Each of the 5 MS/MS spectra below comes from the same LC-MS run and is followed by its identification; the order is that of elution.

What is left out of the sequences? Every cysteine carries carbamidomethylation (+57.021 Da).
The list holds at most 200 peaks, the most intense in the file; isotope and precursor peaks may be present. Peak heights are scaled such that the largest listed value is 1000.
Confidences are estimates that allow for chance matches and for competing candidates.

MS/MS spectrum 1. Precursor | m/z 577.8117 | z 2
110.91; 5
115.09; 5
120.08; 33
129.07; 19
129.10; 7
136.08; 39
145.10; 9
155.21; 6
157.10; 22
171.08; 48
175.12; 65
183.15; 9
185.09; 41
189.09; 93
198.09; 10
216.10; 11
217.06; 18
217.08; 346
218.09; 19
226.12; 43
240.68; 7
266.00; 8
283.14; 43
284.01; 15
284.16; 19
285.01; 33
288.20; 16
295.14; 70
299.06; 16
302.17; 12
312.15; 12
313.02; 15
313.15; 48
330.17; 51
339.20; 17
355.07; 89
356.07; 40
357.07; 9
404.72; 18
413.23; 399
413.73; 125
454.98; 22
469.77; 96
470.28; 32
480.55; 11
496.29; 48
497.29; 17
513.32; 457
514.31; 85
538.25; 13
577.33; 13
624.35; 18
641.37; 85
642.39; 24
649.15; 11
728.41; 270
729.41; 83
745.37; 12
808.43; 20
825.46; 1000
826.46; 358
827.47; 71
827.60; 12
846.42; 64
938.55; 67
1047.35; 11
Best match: TDLPSQPQLR (confidence 0.99)
Monoisotopic mass: 1153.6091 Da
Share of listed intensity explained: 84%
Cleavages seen: 7 of 9
Protein's organism: Homo sapiens
Order not fixed by the main ion series: T1-D2, P7-Q8
Assigned peaks: 825.46 [y(7)]; 513.32 [y(4)]; 413.23 [y(7) 2+]; 826.46 [y(7) 13C]; 217.08 [b(2)]; 728.41 [y(6)]; 413.73 [y(7) 2+ 13C]; 469.77 [y(8) 2+]; 189.09 [a(2)]; 514.31 [y(4) 13C]; 641.37 [y(5)]; 729.41 [y(6) 13C]; 295.14 [internal PSQ-H2O]; 938.55 [y(8)]; 175.12 [y(1)]; 330.17 [b(3)]; 313.15 [internal PSQ]; 496.29 [y(4)-NH3]; 226.12 [internal QP]; 185.09 [internal PS]; 470.28 [y(8) 2+ 13C]; 157.10 [internal PS-CO]; 808.43 [y(7)-NH3]; 218.09 [b(2) 13C]; 624.35 [y(5)-NH3]; 404.72 [y(7)-NH3 2+]; 339.20 [internal PQL]; 497.29 [y(4)-NH3 13C]; 288.20 [y(2)]; 302.17 [a(3)]; 312.15 [b(3)-H2O]; 216.10 [internal SQ]; 198.09 [internal SQ-H2O]

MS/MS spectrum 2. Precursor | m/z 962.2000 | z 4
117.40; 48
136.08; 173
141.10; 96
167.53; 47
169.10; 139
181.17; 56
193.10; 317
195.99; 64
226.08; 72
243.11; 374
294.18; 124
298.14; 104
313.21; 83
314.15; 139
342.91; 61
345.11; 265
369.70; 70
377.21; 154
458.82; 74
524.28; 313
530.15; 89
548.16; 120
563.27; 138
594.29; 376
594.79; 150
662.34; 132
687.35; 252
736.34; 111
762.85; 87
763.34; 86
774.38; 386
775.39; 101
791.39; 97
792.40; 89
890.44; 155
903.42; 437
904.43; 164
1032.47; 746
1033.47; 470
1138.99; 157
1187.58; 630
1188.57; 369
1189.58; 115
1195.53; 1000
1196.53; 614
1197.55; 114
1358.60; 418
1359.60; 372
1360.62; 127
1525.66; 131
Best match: MYDLPKKEDALLYQSKGYNDDYYEESYFTTR (confidence 0.90)
Monoisotopic mass: 3844.7454 Da
Share of listed intensity explained: 51%
Cleavages seen: 8 of 30
Protein's organism: Homo sapiens
Order not fixed by the main ion series: M1-D21, T29-R31
Assigned peaks: 1195.53 [y(9)]; 1032.47 [y(8)]; 1196.53 [y(9) 13C]; 1033.47 [y(8) 13C]; 903.42 [y(7)]; 1358.60 [y(10)]; 774.38 [y(6)]; 1359.60 [y(10) 13C]; 524.28 [y(4)]; 345.11 [internal NDD]; 687.35 [y(5)]; 136.08 [imm Y]; 377.21 [y(3)]

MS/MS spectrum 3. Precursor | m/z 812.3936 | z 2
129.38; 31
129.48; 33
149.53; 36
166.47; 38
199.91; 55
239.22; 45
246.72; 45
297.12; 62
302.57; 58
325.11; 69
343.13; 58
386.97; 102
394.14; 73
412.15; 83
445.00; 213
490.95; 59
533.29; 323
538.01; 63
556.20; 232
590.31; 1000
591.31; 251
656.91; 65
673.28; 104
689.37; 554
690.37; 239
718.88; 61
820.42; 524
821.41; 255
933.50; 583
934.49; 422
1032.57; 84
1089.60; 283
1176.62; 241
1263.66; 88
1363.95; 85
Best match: (ac)-GSSSSSGVLMVGPNFR (confidence 0.99)
Monoisotopic mass: 1622.7723 Da
Share of listed intensity explained: 77%
Cleavages seen: 9 of 15
Protein's organism: Homo sapiens
Order not fixed by the main ion series: G1-S4, P13-R16
Assigned peaks: 590.31 [y(5)]; 933.50 [y(8)]; 689.37 [y(6)]; 820.42 [y(7)]; 934.49 [y(8) 13C]; 533.29 [y(4)]; 1089.60 [y(10)]; 821.41 [y(7) 13C]; 591.31 [y(5) 13C]; 1176.62 [y(11)]; 690.37 [y(6) 13C]; 673.28 [b(8)-H2O]; 1263.66 [y(12)]; 1032.57 [y(9)]; 343.13 [b(4)-H2O]

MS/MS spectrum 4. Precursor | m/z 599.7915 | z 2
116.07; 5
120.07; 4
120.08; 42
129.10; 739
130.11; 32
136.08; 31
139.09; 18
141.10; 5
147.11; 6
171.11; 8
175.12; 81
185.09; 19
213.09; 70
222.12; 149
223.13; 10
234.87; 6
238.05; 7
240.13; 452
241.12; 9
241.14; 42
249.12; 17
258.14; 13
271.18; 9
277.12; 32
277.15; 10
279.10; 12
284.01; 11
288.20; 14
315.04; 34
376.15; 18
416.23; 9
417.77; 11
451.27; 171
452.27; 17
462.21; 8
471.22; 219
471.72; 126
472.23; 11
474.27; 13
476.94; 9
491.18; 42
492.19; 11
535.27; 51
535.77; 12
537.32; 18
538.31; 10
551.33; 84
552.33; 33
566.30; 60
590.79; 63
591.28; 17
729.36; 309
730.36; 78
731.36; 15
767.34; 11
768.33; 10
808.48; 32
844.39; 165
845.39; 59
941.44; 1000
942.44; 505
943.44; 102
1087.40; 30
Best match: EKPDYDYLR (confidence 0.99)
Monoisotopic mass: 1197.5666 Da
Share of listed intensity explained: 73%
Cleavages seen: 8 of 8
Order not fixed by the main ion series: none
Assigned peaks: 941.44 [y(7)]; 942.44 [y(7) 13C]; 240.13 [b(2)-H2O]; 729.36 [y(5)]; 471.22 [y(7) 2+]; 451.27 [y(3)]; 844.39 [y(6)]; 471.72 [y(7) 2+ 13C]; 943.44 [y(7) 13C2]; 175.12 [y(1)]; 730.36 [y(5) 13C]; 213.09 [internal PD]; 590.79 [prec-H2O 2+]; 566.30 [y(4)]; 845.39 [y(6) 13C]; 535.27 [y(8) 2+]; 241.14 [b(2)-H2O 13C]; 491.18 [internal PDYD]; 136.08 [imm Y]; 185.09 [internal PD-CO]; 376.15 [internal PDY]; 591.28 [prec-H2O 2+ 13C]; 452.27 [y(3) 13C]; 731.36 [y(5) 13C2]; 288.20 [y(2)]; 258.14 [b(2)]; 279.10 [internal DY]; 535.77 [y(8) 2+ 13C]; 492.19 [internal PDYD 13C]; 472.23 [y(7) 2+ 13C2]; 241.12 [b(2)-NH3]; 271.18 [y(2)-NH3]; 462.21 [y(7)-H2O 2+]

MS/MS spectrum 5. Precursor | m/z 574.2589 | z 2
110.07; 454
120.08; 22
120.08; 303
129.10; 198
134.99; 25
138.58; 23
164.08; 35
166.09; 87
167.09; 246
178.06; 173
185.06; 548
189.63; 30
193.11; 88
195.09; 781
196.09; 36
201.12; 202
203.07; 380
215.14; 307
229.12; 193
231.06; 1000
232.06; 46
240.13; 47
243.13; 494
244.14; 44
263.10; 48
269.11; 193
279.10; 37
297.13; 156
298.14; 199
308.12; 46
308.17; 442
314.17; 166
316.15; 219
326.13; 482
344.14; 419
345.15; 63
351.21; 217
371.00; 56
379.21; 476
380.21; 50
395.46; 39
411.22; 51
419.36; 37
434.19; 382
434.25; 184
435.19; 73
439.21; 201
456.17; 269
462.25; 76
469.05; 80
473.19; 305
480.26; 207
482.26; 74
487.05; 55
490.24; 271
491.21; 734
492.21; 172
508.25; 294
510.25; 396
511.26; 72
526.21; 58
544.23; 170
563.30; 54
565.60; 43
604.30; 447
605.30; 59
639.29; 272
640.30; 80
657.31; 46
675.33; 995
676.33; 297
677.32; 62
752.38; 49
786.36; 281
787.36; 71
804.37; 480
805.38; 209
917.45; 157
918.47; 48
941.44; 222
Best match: DDLEALGHMF (confidence 0.99)
Monoisotopic mass: 1146.5016 Da
Share of listed intensity explained: 74%
Cleavages seen: 8 of 9
Order not fixed by the main ion series: none
Assigned peaks: 231.06 [b(2)]; 675.33 [y(6)]; 195.09 [internal GH]; 491.21 [y(4)]; 243.13 [internal LE]; 326.13 [b(3)-H2O]; 804.37 [y(7)]; 379.21 [internal ALGH]; 110.07 [imm H]; 604.30 [y(5)]; 308.17 [internal LGH]; 344.14 [b(3)]; 434.19 [y(3)]; 203.07 [a(2)]; 215.14 [internal LE-CO]; 473.19 [b(4)]; 120.08 [imm F]; 676.33 [y(6) 13C]; 786.36 [y(7)-H2O]; 639.29 [b(6)-H2O]; 167.09 [internal GH-CO]; 316.15 [a(3)]; 805.38 [y(7) 13C]; 201.12 [internal DL-CO]; 439.21 [internal LGHM]; 229.12 [internal DL]; 269.11 [internal HM]; 492.21 [y(4) 13C]; 544.23 [b(5)]; 314.17 [internal LEA]; 917.45 [y(8)]; 297.13 [y(2)]; 166.09 [y(1)]; 640.30 [b(6)-H2O 13C]; 435.19 [y(3) 13C]; 787.36 [y(7)-H2O 13C]; 345.15 [b(3) 13C]; 605.30 [y(5) 13C]; 526.21 [b(5)-H2O]; 380.21 [internal ALGH 13C]; 657.31 [b(6)]; 232.06 [b(2) 13C]; 244.14 [internal LE 13C]; 196.09 [internal GH 13C]

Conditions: Origin (species): Homo sapiens. Spectra were acquired by HCD fragmentation.